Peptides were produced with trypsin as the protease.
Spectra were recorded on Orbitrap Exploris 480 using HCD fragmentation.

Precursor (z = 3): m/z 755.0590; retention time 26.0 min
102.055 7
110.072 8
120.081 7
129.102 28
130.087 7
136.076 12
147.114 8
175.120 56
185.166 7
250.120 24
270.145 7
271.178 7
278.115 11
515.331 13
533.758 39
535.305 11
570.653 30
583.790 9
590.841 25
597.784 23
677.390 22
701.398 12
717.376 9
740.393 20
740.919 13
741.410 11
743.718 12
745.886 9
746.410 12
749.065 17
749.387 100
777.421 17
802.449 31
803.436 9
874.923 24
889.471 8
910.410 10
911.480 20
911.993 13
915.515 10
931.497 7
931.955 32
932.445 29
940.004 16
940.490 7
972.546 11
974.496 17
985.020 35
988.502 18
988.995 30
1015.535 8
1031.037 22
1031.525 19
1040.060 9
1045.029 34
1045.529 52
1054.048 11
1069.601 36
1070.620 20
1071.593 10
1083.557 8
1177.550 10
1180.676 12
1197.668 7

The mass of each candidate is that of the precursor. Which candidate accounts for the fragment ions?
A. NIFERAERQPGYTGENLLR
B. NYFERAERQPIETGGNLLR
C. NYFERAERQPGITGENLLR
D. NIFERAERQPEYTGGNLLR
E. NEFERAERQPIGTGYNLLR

The answer is C.

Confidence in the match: 0.99
Peak annotations: [(102.06, "imm(E)"), (120.08, "imm(F)"), (136.08, "imm(Y)"), (175.12, "y1+"), (250.12, "a2+"), (271.18, "y2-NH3+"), (278.12, "b2+"), (515.33, "y4+"), (533.76, "b8++"), (535.31, "y10++"), (597.78, "b9++"), (677.39, "y12++"), (701.40, "y6+"), (749.07, "p-H2O+++"), (749.39, "p-NH3+++"), (777.42, "y14++"), (802.45, "y7+"), (874.92, "b15++"), (910.41, "b7+"), (911.48, "y16-NH3++"), (915.52, "y8+"), (931.96, "b16++"), (972.55, "y9+"), (985.02, "y17-NH3++"), (988.50, "b17++"), (1045.03, "b18++"), (1045.53, "b18++ isotope"), (1069.60, "y10+"), (1177.55, "b9-NH3+"), (1197.67, "y11+")]